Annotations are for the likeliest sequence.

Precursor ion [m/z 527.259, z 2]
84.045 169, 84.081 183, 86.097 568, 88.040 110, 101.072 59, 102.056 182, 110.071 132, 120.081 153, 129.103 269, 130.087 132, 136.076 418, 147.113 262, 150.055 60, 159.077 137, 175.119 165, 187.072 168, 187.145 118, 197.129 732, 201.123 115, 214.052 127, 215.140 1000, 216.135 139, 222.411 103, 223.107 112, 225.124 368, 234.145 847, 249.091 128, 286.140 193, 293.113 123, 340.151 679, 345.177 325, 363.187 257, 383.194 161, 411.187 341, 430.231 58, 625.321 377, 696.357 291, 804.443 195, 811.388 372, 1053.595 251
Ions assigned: 215.140 (a2+), 234.145 (y2+), 340.151 (b3-H2O+), 86.097 (imm L/I), 136.076 (imm Y), 625.321 (y5+), 811.388 (y7+), 225.124 (b2-H2O+), 411.187 (b4-H2O+), 345.177 (y3-H2O+), 696.357 (y6+), 129.103 (y1-H2O+), 147.113 (y1+), 363.187 (y3+), 286.140 (internal-DAV), 84.081 (imm K-NH3), 102.056 (a1+), 84.045 (imm E-H2O), 187.072 (internal-DA), 216.135 (y2-H2O+), 159.077 (internal-DA-CO), 130.087 (y1-NH3+), 293.113 (internal-YE), 88.040 (imm D)
Candidate: ELDAVYESK 0.99
Modified residues: none
Molecular formula: C46H72N10O18
Calculated mass: 1052.5026 Da
Share of listed intensity explained: 75%
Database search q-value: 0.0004
Species: Sordaria macrospora
Observed mass: 1052.503 Da

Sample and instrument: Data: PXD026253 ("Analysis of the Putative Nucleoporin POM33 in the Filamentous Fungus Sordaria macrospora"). This sample is of Sordaria macrospora origin. Sample details: material: mycelium; medium: biomalt maize medium (BMM), liquid; time: 3 days growth; extract: anti-TagRFP-T pulldown, in-gel tryptic digest. Digestion protease: trypsin. Instrument | Q Exactive HF. Peaks come from MaxQuant's processed lists, in which most multiply charged fragments are given as 1+.